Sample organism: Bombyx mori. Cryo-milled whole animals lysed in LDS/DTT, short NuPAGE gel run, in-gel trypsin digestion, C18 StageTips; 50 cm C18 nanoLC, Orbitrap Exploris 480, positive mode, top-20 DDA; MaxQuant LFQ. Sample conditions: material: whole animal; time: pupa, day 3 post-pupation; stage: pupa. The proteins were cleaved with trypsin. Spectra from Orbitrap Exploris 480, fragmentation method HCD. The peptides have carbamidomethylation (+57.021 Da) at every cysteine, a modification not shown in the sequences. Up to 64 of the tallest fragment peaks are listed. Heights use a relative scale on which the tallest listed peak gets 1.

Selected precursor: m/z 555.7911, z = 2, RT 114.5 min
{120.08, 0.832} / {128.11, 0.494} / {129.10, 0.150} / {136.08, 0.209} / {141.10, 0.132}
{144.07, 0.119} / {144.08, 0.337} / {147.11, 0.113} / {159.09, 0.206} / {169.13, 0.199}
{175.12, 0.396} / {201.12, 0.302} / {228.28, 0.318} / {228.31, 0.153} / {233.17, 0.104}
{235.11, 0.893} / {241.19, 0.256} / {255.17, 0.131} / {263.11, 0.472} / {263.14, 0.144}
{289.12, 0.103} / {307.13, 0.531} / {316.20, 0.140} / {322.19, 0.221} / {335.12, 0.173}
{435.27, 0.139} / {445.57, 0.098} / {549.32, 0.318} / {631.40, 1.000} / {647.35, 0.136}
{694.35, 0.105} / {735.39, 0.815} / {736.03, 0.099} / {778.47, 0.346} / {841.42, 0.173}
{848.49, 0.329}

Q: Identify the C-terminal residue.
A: It is arginine (R).

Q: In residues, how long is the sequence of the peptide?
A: The peptide is 8 residues long.

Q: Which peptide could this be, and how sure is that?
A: {"DFLWNIFR": "99%"}

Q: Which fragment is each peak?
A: 235.11 a(2), 120.08 imm(F), 735.39 y(5), 263.11 b(2), 175.12 y(1), 848.49 y(6), 549.32 y(4), 322.19 y(2), 159.09 imm(W), 435.27 y(3)

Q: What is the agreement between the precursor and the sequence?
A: Taking 555.7902 as the calculated m/z, the error equals +1.6 ppm.